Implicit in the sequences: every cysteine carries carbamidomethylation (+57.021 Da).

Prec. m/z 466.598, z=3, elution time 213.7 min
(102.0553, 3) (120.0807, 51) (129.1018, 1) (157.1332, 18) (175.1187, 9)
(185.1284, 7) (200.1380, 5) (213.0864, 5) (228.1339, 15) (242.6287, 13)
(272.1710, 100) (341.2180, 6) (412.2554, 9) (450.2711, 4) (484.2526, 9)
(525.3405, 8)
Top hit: AILNILEFPDPR [almost certain]
Theoretical neutral mass: 1396.7715 Da; Explained intensity: 98%; Backbone bonds with an ion: 6 of 11; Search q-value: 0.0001; Protein's organism: Pseudomonas putida; Neutral mass: 1396.772 Da; Order taken from the database: A1-I2, L3-N4, L6-F8, P9-D10
Interpreted peaks: {"102.0553": "immonium E", "120.0807": "immonium F", "157.1332": "a2", "175.1187": "y1", "185.1284": "b2", "200.1380": "int(LN-CO)", "213.0864": "int(PD)", "228.1339": "int(LN)", "242.6287": "y4^2", "272.1710": "y2", "341.2180": "int(ILN)", "412.2554": "b4", "484.2526": "y4", "525.3405": "b5"}

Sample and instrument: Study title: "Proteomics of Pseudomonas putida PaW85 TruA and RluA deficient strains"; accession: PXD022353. Derived from Pseudomonas putida KT2440. Sample conditions: strain: PaW85 (KT2440 isogenic); material: whole cells; genotype: rluA deletion; medium: M9 glucose + casamino acids; time: mid-log phase. Protease: trypsin. MS used: LTQ Orbitrap XL.